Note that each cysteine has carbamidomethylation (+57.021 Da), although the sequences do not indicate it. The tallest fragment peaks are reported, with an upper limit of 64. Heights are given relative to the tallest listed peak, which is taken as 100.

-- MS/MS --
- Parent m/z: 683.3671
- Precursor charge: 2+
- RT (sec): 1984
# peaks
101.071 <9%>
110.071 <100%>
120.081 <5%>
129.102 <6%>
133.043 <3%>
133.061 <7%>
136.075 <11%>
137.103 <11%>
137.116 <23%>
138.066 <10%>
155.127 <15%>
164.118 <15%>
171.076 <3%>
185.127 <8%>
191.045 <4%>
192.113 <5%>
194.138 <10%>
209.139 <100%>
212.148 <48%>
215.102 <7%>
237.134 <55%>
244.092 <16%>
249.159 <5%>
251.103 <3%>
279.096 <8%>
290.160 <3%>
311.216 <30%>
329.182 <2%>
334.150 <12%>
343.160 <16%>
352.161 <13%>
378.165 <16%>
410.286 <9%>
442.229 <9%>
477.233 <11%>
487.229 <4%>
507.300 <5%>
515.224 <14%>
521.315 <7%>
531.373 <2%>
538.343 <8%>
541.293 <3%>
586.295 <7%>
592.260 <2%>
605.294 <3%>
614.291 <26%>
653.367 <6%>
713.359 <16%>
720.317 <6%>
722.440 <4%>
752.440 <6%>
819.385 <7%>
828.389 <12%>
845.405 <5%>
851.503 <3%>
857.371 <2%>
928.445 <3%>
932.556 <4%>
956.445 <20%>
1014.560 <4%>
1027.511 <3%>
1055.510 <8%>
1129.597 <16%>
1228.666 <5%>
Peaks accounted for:
155.127,y1 +K(+8)
212.148,y2 +G
311.216,y3 +V
410.286,y4 +V
538.343,y5 +Q
653.367,y6 +D
752.440,y7 +V
851.503,y8 +V
1014.560,y9 +Y
1129.597,y10 +D
1228.666,y11 +V
237.134,b2 +HV
352.161,b3 +D
515.224,b4 +Y
614.291,b5 +V
713.359,b6 +V
828.389,b7 +D
956.445,b8 +Q
1055.510,b9 +V
137.116,y1-H2O
194.138,y2-H2O
521.315,y5-NH3
334.150,b3-H2O
209.139,a2
487.229,a4
586.295,a5
928.445,a8
215.102,internal VD
244.092,internal DQ
251.103,internal DY-CO
279.096,internal DY
343.160,internal VDQ
378.165,internal VDY
442.229,internal VVDQ
477.233,internal VDYV
101.071,Q immonium
110.071,H immonium
136.075,Y immonium
Top candidate: HVDYVVDQVVGK(+8)
Chance of being right: 0.99
Alternatives: -
Theoretical neutral mass: 1364.7180 Da
Protein match: DNA topoisomerase 2-beta (TOP2B, Q02880)
Order not shown by the fragments: none

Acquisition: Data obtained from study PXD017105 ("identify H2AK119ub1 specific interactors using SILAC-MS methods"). The sample is from Homo sapiens. Conditions of this sample: strain: HEK293T; material: nuclear extract pull-down; extract: mononucleosome pull-down, in-gel digest; bait: H2AK119ub1 mononucleosome and unmodified H2A mononucleosome mixed. Enzyme used for proteolysis: trypsin. The instrument in this experiment was Q Exactive; ions were fragmented by HCD.